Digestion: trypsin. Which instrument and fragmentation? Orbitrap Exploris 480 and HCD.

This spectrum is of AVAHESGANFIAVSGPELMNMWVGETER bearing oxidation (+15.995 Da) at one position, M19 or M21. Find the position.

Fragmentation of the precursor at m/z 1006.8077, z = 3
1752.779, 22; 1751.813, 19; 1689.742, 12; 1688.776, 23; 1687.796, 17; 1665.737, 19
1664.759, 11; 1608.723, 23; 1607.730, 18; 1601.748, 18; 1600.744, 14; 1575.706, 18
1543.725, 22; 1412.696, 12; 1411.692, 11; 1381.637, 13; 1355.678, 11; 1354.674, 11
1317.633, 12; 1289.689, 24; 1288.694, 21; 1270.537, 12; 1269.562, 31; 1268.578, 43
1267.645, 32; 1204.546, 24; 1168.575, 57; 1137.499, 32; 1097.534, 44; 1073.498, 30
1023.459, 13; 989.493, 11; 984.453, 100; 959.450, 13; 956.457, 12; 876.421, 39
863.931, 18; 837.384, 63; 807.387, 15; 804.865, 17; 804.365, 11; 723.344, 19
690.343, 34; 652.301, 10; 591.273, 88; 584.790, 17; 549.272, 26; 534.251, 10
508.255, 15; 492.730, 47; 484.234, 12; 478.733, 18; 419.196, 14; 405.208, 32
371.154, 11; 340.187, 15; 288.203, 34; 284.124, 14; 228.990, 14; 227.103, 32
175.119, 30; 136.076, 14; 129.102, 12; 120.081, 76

So it is M21: AVAHESGANFIAVSGPELMNM[Oxidation]WVGETER. Evidence: y_8 at 1023.459 and y_9 at 1137.499. Fits M21. Does not fit M19.

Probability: 99%
Explained peaks:
120.081: F immonium
175.119: y_1
227.103: internal PE
284.124: internal GPE
340.187: internal PEL
371.154: internal SGPE
405.208: y_3
419.196: b_9^2
492.730: b_10^2
508.255: b_5
534.251: y_4
549.272: b_11^2
584.790: b_12^2
591.273: y_5
652.301: b_7
690.343: y_6
723.344: b_8
804.365: y_13^2
804.865: y_13^2 iso1
837.384: b_9
876.421: y_7
956.457: a_10
984.453: b_10
1023.459: y_8
1073.498: y_9-CH4SO
1097.534: b_11
1137.499: y_9
1168.575: b_12
1204.546: y_10-CH4SO
1267.645: b_13
1317.633: y_11-CH4SO
1354.674: b_14
1355.678: b_14 iso1
1381.637: y_11
1411.692: b_15
1412.696: b_15 iso1
1543.725: y_13-CH4SO
1600.744: y_14-CH4SO
1601.748: y_14-CH4SO iso1
1607.730: y_13
1608.723: y_13 iso1
1664.759: y_14